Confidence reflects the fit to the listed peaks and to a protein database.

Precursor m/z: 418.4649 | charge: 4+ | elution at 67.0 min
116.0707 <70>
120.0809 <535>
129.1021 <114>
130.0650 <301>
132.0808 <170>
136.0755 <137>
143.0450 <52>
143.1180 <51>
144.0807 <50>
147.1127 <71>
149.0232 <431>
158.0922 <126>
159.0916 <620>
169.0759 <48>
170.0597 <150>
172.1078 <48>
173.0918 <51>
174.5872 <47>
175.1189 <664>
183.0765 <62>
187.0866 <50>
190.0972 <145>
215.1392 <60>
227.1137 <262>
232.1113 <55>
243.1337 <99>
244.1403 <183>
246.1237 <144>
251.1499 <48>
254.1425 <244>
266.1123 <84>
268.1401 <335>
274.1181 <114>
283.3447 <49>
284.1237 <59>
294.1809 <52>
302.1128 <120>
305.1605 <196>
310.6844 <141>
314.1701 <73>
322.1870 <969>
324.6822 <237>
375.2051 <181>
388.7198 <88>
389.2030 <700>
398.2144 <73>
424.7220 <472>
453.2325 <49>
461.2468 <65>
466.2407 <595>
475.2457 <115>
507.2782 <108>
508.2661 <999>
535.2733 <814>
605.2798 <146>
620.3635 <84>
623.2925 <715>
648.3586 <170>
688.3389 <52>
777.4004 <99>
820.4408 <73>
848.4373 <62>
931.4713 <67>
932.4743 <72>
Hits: {"SRPGHLEATVDWFR": 0.99}
Modifications: none | Formula: C75H111N23O21 | Error: -1.2 ppm | Intensity explained: 77% | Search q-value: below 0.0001 | Taxon: Dicentrarchus labrax | Residues whose order the peaks leave open: S1-R2, P3-G4
Assignments:
116.0707 <70> (none)
120.0809 <535> (imm F)
129.1021 <114> (none)
130.0650 <301> (none)
132.0808 <170> (none)
136.0755 <137> (none)
143.0450 <52> (none)
143.1180 <51> (none)
144.0807 <50> (none)
147.1127 <71> (none)
149.0232 <431> (none)
158.0922 <126> (y1-NH3)
159.0916 <620> (imm W)
169.0759 <48> (none)
170.0597 <150> (none)
172.1078 <48> (none)
173.0918 <51> (internal-AT)
174.5872 <47> (none)
175.1189 <664> (y1)
183.0765 <62> (none)
187.0866 <50> (none)
190.0972 <145> (none)
215.1392 <60> (internal-LE-CO)
227.1137 <262> (b2-NH3)
232.1113 <55> (none)
243.1337 <99> (internal-LE)
244.1403 <183> (b2)
246.1237 <144> (y3-NH3++)
251.1499 <48> (internal-HL)
254.1425 <244> (none)
266.1123 <84> (none)
268.1401 <335> (b5++)
274.1181 <114> (internal-DW-CO)
283.3447 <49> (none)
284.1237 <59> (none)
294.1809 <52> (none)
302.1128 <120> (internal-DW)
305.1605 <196> (y2-NH3)
310.6844 <141> (none)
314.1701 <73> (internal-LEA)
322.1870 <969> (y2)
324.6822 <237> (b6++)
375.2051 <181> (none)
388.7198 <88> (none)
389.2030 <700> (b7++)
398.2144 <73> (b4)
424.7220 <472> (b8++)
453.2325 <49> (none)
461.2468 <65> (none)
466.2407 <595> (b9-H2O++)
475.2457 <115> (b9++)
507.2782 <108> (a5)
508.2661 <999> (y3)
535.2733 <814> (b5)
605.2798 <146> (y4-H2O)
620.3635 <84> (a6)
623.2925 <715> (y4)
648.3586 <170> (b6)
688.3389 <52> (none)
777.4004 <99> (b7)
820.4408 <73> (a8)
848.4373 <62> (b8)
931.4713 <67> (b9-H2O)
932.4743 <72> (b9-H2O M+1)

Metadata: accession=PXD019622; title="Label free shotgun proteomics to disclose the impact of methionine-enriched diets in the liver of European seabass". The sample material stems from Dicentrarchus labrax. Liver protein extracted in urea/thiourea/CHAPS, 2-D cleanup, SP3 preparation, Trypsin/LysC digestion; nanoLC on 50 cm C18 EASY-Spray column coupled to Q Exactive, positive DDA top-10 HCD; TOP3 precursor-intensity label-free quantification. The sample: material: liver; time: 85 days of feeding. The protease used was trypsin. The mass spectrometer was Q Exactive.